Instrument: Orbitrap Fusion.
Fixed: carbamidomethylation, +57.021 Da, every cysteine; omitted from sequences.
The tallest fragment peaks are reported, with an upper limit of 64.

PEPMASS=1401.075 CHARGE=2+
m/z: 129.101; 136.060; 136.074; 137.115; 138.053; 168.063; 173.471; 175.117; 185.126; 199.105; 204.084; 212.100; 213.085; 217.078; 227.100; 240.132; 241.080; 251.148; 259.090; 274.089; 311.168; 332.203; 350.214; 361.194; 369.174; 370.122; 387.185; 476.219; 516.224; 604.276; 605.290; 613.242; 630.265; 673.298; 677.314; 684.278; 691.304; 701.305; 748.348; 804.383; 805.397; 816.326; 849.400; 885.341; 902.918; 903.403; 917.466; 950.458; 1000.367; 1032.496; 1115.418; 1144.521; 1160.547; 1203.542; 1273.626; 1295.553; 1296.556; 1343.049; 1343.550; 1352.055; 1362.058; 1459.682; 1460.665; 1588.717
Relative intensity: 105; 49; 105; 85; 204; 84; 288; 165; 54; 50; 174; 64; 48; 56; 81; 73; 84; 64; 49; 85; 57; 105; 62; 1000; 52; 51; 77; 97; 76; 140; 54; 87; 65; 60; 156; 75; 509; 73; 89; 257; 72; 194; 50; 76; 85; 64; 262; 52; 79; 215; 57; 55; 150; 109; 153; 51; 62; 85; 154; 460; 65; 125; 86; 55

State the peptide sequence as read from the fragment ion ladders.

Converting the precursor at m/z 1401.075 (2+) to neutral mass gives 2800.135 Da.

y series, read from the C-terminus, beginning at water plus a proton (19.018):
y1 175.117: +156.099 = R
y2 361.194: +186.077 = W
y3 476.219: +115.025 = D
y4 604.276: +128.057 = Q
y5 691.304: +87.028 = S
y6 804.383: +113.079 = L/I
y7 917.466: +113.083 = L/I
y8 1032.496: +115.030 = D
y9 1160.547: +128.051 = Q
y10 1273.626: +113.079 = L/I
y12 1459.682: +186.056 = a gap that could be A + D, or E + G
y13 1588.717: +129.035 = E
Spacing between the final y ion and MH+: 1212.43 = a gap, left open

Here is the b series, read from the N-terminus and starting from a proton (1.007):
b(n) 387.185: +386.178 = a gap, left open
b(n) 516.224: +129.039 = E
b(n) 630.265: +114.041 = N
b(n) 701.305: +71.040 = A
b(n) 816.326: +115.021 = D

Between the cleavages of b 816.326 and y 1588.717, by the precursor mass: 397.11 = a gap, left open

Combined: [386.178 Da]ENAD[397.11 Da]E[186.056 Da]LQDLLSQDWR. These steps give only the mass of each gap. Leu and Ile weigh the same, so both are written L.

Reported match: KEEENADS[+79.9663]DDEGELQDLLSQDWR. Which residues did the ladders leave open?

KEE accounts for the 386.178 gap (calc. 386.180).
S[+79.9663]DD accounts for the 397.11 gap (calc. 397.052).
GE accounts for the 186.056 gap (calc. 186.064).
Calculated mass 2800.135 Da; observed 2800.135 Da.

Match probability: 0.99
Annotated peaks: 175.117 y1 +R | 361.194 y2 +W | 476.219 y3 +D | 604.276 y4 +Q | 691.304 y5 +S | 804.383 y6 +L | 917.466 y7 +L | 1032.496 y8 +D | 1160.547 y9 +Q | 1273.626 y10 +L | 1459.682 y12 +GE | 1588.717 y13 +E | 387.185 b3 +KEE | 516.224 b4 +E | 630.265 b5 +N | 701.305 b6 +A | 816.326 b7 +D | 673.298 y5-H2O | 240.132 b2-H2O | 369.174 b3-H2O | 613.242 b5-NH3 | 684.278 b6-NH3 | 1000.367 b9-H3PO4 | 1115.418 b10-H3PO4 | 1352.055 parent-H3PO4²⁺ | 241.080 int. EE-H2O | 259.090 int. EE | 605.290 y4 isotope | 805.397 y6 isotope | 1460.665 y12 isotope